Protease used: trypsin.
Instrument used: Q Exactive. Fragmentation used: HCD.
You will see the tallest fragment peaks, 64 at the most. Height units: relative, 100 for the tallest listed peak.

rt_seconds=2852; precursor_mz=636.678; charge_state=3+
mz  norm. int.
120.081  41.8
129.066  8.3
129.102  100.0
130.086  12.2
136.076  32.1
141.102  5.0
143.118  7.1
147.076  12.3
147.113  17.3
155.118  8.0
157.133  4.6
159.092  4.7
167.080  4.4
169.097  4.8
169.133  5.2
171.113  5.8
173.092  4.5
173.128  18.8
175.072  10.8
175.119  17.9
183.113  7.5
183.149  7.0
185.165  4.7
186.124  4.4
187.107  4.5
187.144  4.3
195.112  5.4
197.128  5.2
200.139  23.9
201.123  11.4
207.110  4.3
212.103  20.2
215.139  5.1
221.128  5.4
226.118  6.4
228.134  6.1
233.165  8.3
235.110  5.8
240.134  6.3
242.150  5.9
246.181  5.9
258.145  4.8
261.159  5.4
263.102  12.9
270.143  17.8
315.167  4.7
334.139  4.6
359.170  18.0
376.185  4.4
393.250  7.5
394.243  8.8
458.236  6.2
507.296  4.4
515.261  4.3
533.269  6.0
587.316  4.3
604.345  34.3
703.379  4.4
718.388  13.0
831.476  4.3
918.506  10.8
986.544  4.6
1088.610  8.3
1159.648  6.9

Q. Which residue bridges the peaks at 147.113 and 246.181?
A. Taking the difference yields 99.068, in agreement with valine (V), residue mass 99.068.

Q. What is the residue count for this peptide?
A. It contains 18 residues.

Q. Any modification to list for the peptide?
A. Negative.

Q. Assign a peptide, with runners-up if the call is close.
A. SSIFDAKAGISLNPNFVK
Reliability: 99%

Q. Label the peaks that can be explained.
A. 147.113 -> y1, 246.181 -> y2, 393.250 -> y3, 197.128 -> y3++, 507.296 -> y4, 604.345 -> y5, 718.388 -> y6, 831.476 -> y7, 918.506 -> y8, 1088.610 -> y10, 1159.648 -> y11, 175.072 -> b2, 129.102 -> y1-H2O, 130.086 -> y1-NH3, 587.316 -> y5-NH3, 270.143 -> b3-H2O, 147.076 -> a2, 240.134 -> GIS-H2O internal, 242.150 -> AGI internal, 258.145 -> GIS internal, 315.167 -> DAK internal, 334.139 -> FDA internal, 359.170 -> PNF internal, 376.185 -> IFD internal, 120.081 -> F immonium

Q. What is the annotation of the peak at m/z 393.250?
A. The ion y3 gives the peak at m/z 393.250; it corresponds to the last 3 residues (FVK), charge 1+.

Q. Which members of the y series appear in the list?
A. y1, y2, y3, y4, y5, y6, y7, y8, y10 and y11.

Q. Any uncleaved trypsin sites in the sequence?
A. 1, C-terminal to K7.